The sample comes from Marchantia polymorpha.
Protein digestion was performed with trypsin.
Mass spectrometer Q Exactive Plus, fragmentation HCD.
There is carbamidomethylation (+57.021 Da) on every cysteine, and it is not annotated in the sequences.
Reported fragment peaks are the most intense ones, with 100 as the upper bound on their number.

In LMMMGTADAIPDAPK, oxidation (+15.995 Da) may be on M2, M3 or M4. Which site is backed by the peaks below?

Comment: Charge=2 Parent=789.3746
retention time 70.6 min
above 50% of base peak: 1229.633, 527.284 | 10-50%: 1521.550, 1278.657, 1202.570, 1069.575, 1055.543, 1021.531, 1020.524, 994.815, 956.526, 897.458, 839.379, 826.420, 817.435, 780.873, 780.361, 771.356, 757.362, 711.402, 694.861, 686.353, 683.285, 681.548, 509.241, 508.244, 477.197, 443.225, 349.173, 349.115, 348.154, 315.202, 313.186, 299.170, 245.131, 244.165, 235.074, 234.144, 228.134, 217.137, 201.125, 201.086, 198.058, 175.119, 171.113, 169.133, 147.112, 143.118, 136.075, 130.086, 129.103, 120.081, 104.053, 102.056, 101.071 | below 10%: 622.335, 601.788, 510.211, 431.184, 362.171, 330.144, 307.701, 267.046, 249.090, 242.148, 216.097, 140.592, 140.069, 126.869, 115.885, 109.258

The location is M4: LMMM[Oxidation]GTADAIPDAPK. y12++ at 601.788 and y12 at 1202.570 will fit M4 but will not fit M3. What is seen for b2 at 245.131, y12++ at 601.788 and y12 at 1202.570 fits M4 and does not fit M2.

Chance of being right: 99%
Fragment ions: Imm-M at 104.053; y1-H2O at 129.103; y1-NH3 at 130.086; y1 at 147.112; a2 at 217.137; y2 at 244.165; b2 at 245.131; y3 at 315.202; y5 at 527.284; y12++ at 601.788; y7 at 711.402; prec-H2O++ at 780.361; y9 at 897.458; y11 at 1055.543; y12 at 1202.570